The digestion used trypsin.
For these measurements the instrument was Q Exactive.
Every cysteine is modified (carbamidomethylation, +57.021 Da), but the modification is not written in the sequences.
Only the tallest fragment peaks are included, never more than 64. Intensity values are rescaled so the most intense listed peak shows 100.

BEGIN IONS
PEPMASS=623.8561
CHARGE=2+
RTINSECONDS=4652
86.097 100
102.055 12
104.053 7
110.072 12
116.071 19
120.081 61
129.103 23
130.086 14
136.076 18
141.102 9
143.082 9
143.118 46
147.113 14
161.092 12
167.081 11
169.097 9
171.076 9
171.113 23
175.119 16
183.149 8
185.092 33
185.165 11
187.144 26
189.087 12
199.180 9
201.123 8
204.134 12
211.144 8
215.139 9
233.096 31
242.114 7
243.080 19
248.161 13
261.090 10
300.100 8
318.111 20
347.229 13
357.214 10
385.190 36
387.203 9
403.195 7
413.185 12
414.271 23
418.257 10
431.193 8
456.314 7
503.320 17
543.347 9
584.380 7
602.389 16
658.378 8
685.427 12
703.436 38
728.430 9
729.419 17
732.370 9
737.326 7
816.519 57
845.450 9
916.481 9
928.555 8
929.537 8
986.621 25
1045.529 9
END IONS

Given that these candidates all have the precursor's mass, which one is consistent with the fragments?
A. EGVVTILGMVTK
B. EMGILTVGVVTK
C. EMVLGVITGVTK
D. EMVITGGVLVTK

Select B (EMGILTVGVVTK). Series b and y, matched ions: 3 for A, 11 for B, 5 for C and 5 for D.

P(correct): 99%
Assignments: 86.097 [immonium L/I], 102.055 [a1], 104.053 [immonium M], 129.103 [y1-H2O], 130.086 [y1-NH3], 143.118 [int. GI-CO], 147.113 [y1], 171.113 [int. GI], 187.144 [int. LT-CO], 201.123 [int. TV], 215.139 [int. LT], 233.096 [a2], 243.080 [b2-H2O], 248.161 [y2], 261.090 [b2], 300.100 [b3-H2O], 318.111 [b3], 347.229 [y3], 357.214 [int. TVGV], 413.185 [b4-H2O], 431.193 [b4], 503.320 [y5], 584.380 [y6-H2O], 602.389 [y6], 685.427 [y7-H2O], 703.436 [y7], 816.519 [y8], 986.621 [y10]